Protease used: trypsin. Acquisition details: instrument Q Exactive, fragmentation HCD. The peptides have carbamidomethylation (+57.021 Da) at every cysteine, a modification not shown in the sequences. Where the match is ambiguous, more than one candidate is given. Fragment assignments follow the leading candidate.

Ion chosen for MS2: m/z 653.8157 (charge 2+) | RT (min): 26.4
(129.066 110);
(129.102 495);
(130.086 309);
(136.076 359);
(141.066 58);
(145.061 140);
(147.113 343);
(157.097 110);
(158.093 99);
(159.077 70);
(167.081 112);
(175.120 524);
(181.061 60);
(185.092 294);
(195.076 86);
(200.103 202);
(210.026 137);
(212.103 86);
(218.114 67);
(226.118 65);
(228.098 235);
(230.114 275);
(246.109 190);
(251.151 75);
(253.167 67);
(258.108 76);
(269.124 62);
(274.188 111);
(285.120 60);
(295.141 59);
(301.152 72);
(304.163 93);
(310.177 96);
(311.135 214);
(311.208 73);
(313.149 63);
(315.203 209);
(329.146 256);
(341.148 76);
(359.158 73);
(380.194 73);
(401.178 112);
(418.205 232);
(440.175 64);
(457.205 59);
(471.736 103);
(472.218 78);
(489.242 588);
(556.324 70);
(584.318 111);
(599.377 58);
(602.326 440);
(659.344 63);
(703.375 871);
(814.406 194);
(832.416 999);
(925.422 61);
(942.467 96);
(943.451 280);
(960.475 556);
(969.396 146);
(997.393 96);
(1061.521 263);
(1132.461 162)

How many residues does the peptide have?
The peptide has 12 residues.

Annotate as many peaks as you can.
{"175.12": "y1 +R", "304.16": "y2 +E", "418.21": "y3 +N", "489.24": "y4 +A", "602.33": "y5 +L", "703.38": "y6 +T", "832.42": "y7 +E", "960.48": "y8 +Q", "1061.52": "y9 +T", "145.06": "b2 +SG", "246.11": "b3 +T", "158.09": "y1-NH3", "401.18": "y3-NH3", "472.22": "y4-NH3", "584.32": "y5-H2O", "814.41": "y7-H2O", "942.47": "y8-H2O", "943.45": "y8-NH3", "471.74": "y8-H2O++", "228.10": "b3-H2O", "329.15": "b4-H2O", "457.21": "b5-H2O", "218.11": "a3", "141.07": "int. GT-H2O", "159.08": "int. GT", "212.10": "int. TQ-H2O", "230.11": "int. TQ", "258.11": "int. QE", "341.15": "int. TQE-H2O", "359.16": "int. TQE"}

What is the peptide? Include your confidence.
SGTTQETLANER
Conf.: confident, 99%

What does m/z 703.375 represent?
Peak at m/z 703.375, assigned y6: the last 6 residues (TLANER), charge 1+.

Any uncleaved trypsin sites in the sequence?
None present.

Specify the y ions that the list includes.
y1, y2, y3, y4, y5, y6, y7, y8 and y9.

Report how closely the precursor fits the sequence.
Theoretical m/z 653.8153; mass error +0.6 ppm.